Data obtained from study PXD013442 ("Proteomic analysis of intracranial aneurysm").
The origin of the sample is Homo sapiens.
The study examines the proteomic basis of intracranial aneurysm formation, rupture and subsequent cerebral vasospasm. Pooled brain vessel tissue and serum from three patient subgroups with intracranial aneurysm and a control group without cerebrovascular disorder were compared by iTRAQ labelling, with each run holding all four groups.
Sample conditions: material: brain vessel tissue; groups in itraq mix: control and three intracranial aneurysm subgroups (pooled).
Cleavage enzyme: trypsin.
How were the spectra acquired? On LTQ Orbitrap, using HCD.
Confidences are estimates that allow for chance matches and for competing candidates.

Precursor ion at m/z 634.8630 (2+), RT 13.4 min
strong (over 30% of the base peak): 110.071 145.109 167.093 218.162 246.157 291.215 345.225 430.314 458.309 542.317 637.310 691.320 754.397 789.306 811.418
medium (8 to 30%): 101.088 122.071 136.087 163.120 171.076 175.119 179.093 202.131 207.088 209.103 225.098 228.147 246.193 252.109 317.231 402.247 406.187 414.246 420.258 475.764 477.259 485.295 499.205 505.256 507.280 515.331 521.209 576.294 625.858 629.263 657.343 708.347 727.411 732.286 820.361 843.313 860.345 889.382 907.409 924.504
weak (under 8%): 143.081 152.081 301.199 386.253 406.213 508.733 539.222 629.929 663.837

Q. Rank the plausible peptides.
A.
* [+144.1021]-TVIGPDGH[+57.0215]K[+144.1021] (0.90)

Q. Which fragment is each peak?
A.
110.071  immonium H
145.109  whole tag
218.162  a1
246.157  b1
252.109  internal GH[+57.0215]
291.215  y1
317.231  a2
345.225  b2
406.213  y6 2+
430.314  a3
458.309  b3
485.295  y2
515.331  b4
542.317  y3
625.858  precursor-H2O 2+
657.343  y4
727.411  b6
754.397  y5
811.418  y6
924.504  y7